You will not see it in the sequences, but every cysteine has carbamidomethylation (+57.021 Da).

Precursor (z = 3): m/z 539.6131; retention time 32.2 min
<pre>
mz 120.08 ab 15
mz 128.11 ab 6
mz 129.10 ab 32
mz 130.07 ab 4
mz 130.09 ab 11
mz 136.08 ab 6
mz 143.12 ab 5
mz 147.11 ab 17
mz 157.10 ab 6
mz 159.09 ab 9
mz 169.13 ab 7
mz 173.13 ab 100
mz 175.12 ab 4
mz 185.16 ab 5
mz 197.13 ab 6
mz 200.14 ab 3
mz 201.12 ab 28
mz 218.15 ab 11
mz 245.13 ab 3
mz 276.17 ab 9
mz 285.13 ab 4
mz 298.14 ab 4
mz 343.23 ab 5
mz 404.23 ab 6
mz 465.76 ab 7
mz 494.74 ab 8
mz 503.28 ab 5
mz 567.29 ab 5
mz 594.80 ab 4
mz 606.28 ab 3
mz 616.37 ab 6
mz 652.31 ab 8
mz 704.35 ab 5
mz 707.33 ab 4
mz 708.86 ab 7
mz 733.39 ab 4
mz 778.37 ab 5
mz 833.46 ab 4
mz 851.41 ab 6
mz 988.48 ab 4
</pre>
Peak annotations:
mz,ion
147.11,y1
218.15,y2
404.23,y3
567.29,y4
704.35,y5
851.41,y6
988.48,y7
494.74,y7²⁺
594.80,y9²⁺
652.31,y10²⁺
708.86,y11²⁺
201.12,b2
129.10,y1-H2O
130.09,y1-NH3
200.14,y2-H2O
173.13,a2
285.13,internal HF
120.08,Imm-F
136.08,Imm-Y
159.09,Imm-W
Ranking:
#1 TVIN[Deamidated]SIHFHYWAK: almost certain
Species: Aliivibrio salmonicida; Neutral mass: 1615.817 Da

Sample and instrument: Source species: Aliivibrio salmonicida LFI1238. The sample: strain: LFI1238; medium: minimal medium with 1% beta-chitin as sole carbon source; time: mid-exponential phase. Proteolytic enzyme: trypsin. Fragmentation by HCD; spectra measured on Q Exactive.